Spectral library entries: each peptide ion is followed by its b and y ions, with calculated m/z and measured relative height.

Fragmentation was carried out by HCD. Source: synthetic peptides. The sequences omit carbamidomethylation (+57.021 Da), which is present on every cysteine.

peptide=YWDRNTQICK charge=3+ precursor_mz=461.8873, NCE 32
pk 147.11 0.230 y1,
pk 307.14 0.720 y2,
pk 350.15 0.060 b2,
pk 418.69 0.020 b6++,
pk 420.23 0.170 y3,
pk 460.24 0.220 y7++,
pk 517.76 0.960 y8++,
pk 548.29 0.040 y4,
pk 610.80 1.000 y9++,
pk 621.28 0.020 b4,
pk 649.33 0.030 y5,
pk 735.32 0.040 b5,
pk 763.38 0.040 y6,
pk 836.37 0.020 b6,
pk 964.43 0.030 b7,
pk 1034.50 0.010 y8

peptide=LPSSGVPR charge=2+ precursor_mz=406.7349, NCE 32
pk 175.12 0.020 y1,
pk 211.14 0.050 b2,
pk 272.17 0.080 y2,
pk 350.19 0.420 y7++,
pk 371.24 0.020 y3,
pk 428.26 0.100 y4,
pk 515.29 0.400 y5,
pk 602.33 1.000 y6,
pk 699.38 0.280 y7

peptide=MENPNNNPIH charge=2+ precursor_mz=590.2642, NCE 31
pk 156.08 0.430 y1,
pk 261.09 0.720 b2,
pk 269.16 0.050 y2,
pk 366.21 0.370 y3,
pk 375.13 0.320 b3,
pk 403.20 0.450 y7++,
pk 460.22 0.420 y8++,
pk 480.26 0.110 y4,
pk 708.34 0.160 y6,
pk 805.40 1.000 y7,
pk 919.44 0.310 y8,
pk 1048.48 0.090 y9